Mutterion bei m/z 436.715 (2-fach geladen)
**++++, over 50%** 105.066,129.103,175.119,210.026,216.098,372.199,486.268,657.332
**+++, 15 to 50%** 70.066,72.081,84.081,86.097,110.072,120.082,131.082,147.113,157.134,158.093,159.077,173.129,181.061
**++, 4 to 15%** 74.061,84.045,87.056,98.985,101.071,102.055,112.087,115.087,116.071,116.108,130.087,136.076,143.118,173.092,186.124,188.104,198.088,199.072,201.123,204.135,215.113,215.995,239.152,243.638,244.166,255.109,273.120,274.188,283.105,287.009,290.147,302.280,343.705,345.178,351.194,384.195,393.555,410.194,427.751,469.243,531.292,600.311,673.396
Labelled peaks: y1 +R (175.119), y2 +D (290.147), y4 +PV (486.268), y4++ (243.638), y5 +N (600.311), y6 +G (657.332), b2 +SQ (216.098), b3 +G (273.120), y1-NH3 (158.093), y4-NH3 (469.243), y7-H2O++ (384.195), b2-H2O (198.088), b2-NH3 (199.072), b3-H2O (255.109), a2 (188.104), P immonium (70.066), V immonium (72.081), Q-NH3 immonium (84.045), N immonium (87.056), Q immonium (101.071), R-NH3 immonium (112.087)
Top candidate: SQGNPVDR, probability 0.99
Mods: none; Formula: C34H57N13O14; Theoretical neutral mass: 871.4148 Da; Explained intensity: 41%; Neutral mass: 871.415 Da; Order taken from the database: S1-Q2, P5-V6

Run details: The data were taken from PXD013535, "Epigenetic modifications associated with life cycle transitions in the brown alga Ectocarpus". The sample under study is from Ectocarpus siliculosus. Conditions of this sample: strain: Ec32; material: histones from isolated nuclei; extract: acid-extracted histones, SDS-PAGE gel band, protease digest. The peptides result from digestion with trypsin. The measurements used Q Exactive HF-X as the mass spectrometer and HCD for fragmentation.